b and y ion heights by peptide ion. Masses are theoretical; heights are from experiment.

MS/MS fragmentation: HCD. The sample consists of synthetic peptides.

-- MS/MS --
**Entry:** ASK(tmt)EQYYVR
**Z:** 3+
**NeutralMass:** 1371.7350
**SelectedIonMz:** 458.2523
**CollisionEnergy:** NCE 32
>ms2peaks
m_z:159.076 | relInt:12 | ann:b2,
m_z:175.119 | relInt:100 | ann:y1,
m_z:274.187 | relInt:24 | ann:y2,
m_z:437.251 | relInt:57 | ann:y3,
m_z:516.334 | relInt:40 | ann:b3,
m_z:599.819 | relInt:10 | ann:b8^2,
m_z:600.314 | relInt:94 | ann:y4,
m_z:607.840 | relInt:35 | ann:y7^2,
m_z:645.377 | relInt:14 | ann:b4,
m_z:651.356 | relInt:22 | ann:y8^2,
m_z:728.373 | relInt:29 | ann:y5,
m_z:857.415 | relInt:12 | ann:y6

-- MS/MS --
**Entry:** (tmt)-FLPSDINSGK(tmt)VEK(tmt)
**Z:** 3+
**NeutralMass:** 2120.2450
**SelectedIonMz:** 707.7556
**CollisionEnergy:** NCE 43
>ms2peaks
m_z:376.276 | relInt:20 | ann:y1,
m_z:377.239 | relInt:100 | ann:b1,
m_z:481.326 | relInt:2 | ann:y4^2,
m_z:490.323 | relInt:30 | ann:b2,
m_z:505.318 | relInt:11 | ann:y2,
m_z:509.837 | relInt:3 | ann:y5^2,
m_z:553.353 | relInt:3 | ann:y6^2,
m_z:604.387 | relInt:8 | ann:y3,
m_z:610.374 | relInt:3 | ann:y7^2,
m_z:666.916 | relInt:6 | ann:y8^2,
m_z:674.407 | relInt:1 | ann:b4,
m_z:724.430 | relInt:1 | ann:y9^2,
m_z:759.440 | relInt:2 | ann:b10^2,
m_z:767.946 | relInt:2 | ann:y10^2,
m_z:789.434 | relInt:12 | ann:b5,
m_z:816.472 | relInt:8 | ann:y11^2,
m_z:873.014 | relInt:2 | ann:y12^2,
m_z:902.518 | relInt:1 | ann:b6,
m_z:1018.666 | relInt:1 | ann:y5,
m_z:1105.698 | relInt:2 | ann:y6,
m_z:1219.741 | relInt:1 | ann:y7

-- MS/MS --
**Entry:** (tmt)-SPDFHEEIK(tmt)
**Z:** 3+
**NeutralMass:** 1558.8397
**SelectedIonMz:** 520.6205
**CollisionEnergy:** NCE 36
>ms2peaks
m_z:317.202 | relInt:13 | ann:b1,
m_z:376.276 | relInt:35 | ann:y1,
m_z:407.208 | relInt:22 | ann:b5^2,
m_z:442.756 | relInt:17 | ann:y5^2,
m_z:471.730 | relInt:23 | ann:b6^2,
m_z:489.360 | relInt:31 | ann:y2,
m_z:516.290 | relInt:11 | ann:y6^2,
m_z:529.282 | relInt:100 | ann:b3,
m_z:536.251 | relInt:18 | ann:b7^2,
m_z:618.402 | relInt:41 | ann:y3,
m_z:622.330 | relInt:5 | ann:y8^2,
m_z:676.350 | relInt:71 | ann:b4,
m_z:747.445 | relInt:54 | ann:y4,
m_z:813.409 | relInt:2 | ann:b5,
m_z:884.504 | relInt:3 | ann:y5